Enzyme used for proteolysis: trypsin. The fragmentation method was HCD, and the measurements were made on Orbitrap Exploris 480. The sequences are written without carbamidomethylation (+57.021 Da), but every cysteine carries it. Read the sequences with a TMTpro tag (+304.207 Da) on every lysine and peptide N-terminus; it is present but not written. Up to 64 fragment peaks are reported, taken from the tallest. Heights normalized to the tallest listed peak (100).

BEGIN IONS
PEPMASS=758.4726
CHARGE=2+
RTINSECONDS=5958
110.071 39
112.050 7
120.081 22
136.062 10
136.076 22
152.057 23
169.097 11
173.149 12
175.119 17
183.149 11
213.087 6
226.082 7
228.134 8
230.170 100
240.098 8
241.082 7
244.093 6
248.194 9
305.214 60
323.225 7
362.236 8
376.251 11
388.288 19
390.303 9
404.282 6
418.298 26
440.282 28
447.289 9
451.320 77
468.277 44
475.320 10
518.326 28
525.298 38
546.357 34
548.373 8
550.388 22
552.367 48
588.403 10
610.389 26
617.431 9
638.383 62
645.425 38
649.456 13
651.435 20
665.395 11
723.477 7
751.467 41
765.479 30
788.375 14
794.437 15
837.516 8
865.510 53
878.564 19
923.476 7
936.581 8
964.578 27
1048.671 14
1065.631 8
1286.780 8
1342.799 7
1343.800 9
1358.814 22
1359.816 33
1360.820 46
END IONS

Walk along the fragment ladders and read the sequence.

Given a precursor m/z of 758.4726 and a charge of 2+, the neutral mass equals 1514.931 Da.

y series, reading in from the C-terminus, initial value water plus a proton (19.018):
y1 451.320: +432.302 = K(+304.21)
y2 552.367: +101.047 = T
y3 651.435: +99.068 = V
y4 765.479: +114.044 = N
y5 878.564: +113.085 = L/I
y7 1048.671: +170.107 = possibly A + V, or G + L/I
From the last y ion to the whole peptide (MH+): 467.27 = Y with the terminal +304.21

b ions, from the N-terminus, starting at a proton (1.007):
b1 468.277: +467.270 = Y with the terminal +304.21
b2 525.298: +57.021 = G
b3 638.383: +113.085 = L/I
b4 751.467: +113.084 = L/I
b5 865.510: +114.043 = N
b6 964.578: +99.068 = V
b7 1065.631: +101.053 = T
(MH+ - H2O) less the final b ion: 432.30 = K(+304.21)

The matching sequence is YGLLNVTK, which has a calculated mass of 1514.932 Da. Note that the steps do not separate L from I.

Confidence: confident
Peak identities: 451.320 is y1+ | 552.367 is y2+ | 651.435 is y3+ | 765.479 is y4+ | 878.564 is y5+ | 1048.671 is y7+ | 468.277 is b1+ | 525.298 is b2+ | 638.383 is b3+ | 751.467 is b4+ | 865.510 is b5+ | 964.578 is b6+ | 1065.631 is b7+ | 440.282 is a1+ | 610.389 is a3+ | 723.477 is a4+ | 837.516 is a5+ | 936.581 is a6+ | 228.134 is internal LN | 136.076 is Imm-Y | 305.214 is intact tag